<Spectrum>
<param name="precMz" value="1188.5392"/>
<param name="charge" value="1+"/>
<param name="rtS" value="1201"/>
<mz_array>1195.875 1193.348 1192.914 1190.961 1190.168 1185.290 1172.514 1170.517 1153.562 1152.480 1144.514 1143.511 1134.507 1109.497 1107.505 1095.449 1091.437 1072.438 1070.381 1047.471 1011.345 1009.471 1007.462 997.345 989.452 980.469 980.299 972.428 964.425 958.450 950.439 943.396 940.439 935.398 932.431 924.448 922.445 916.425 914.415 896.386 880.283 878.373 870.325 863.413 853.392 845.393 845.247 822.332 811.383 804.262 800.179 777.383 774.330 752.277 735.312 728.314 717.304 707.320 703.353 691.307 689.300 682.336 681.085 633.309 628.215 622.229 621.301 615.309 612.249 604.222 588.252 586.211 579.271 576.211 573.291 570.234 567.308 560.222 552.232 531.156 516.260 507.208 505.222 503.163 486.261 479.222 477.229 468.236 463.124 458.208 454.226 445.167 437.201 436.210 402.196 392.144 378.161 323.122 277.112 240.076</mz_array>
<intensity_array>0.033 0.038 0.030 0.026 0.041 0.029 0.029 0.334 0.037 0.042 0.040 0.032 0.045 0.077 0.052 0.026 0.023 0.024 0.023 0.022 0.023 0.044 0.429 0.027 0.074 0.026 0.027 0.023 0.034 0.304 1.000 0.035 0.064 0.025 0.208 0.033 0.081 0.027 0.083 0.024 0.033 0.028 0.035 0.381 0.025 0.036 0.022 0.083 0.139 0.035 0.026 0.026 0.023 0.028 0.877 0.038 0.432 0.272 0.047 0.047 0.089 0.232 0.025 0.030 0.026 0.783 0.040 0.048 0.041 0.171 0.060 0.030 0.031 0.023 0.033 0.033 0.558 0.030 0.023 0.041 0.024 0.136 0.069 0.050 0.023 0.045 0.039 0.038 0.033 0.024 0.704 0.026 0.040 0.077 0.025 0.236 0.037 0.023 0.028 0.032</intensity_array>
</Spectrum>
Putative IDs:
#1 TEFEDIKSGY, probability 99%
Chemical formula: C53H77N11O20 | Bonds covered: 8 of 9
Labelled peaks:
mz,ion
277.112,int EF
378.161,b3
392.144,int FED
436.210,y4-H2O
454.226,y4
505.222,int FEDI
507.208,b4
567.308,y5
604.222,b5-H2O
622.229,b5
682.336,y6
707.320,a6
717.304,b6-H2O
735.312,b6
811.383,y7
845.393,b7-H2O
863.413,b7
922.445,a8
932.431,b8-H2O
940.439,y8-H2O
950.439,b8
958.450,y8
989.452,b9-H2O
1007.462,b9
1170.517,precursor-H2O

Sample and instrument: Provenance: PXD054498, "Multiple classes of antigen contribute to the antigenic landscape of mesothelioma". This one is from Homo sapiens. Sample conditions: material: pleural effusion cells; clinical group: epithelioid malignant pleural mesothelioma; extract: HLA class I peptides (W6/32 immunoprecipitation). Data were acquired on peptides that had not been treated with a protease. The spectra were recorded on Bruker Daltonics timsTOF series.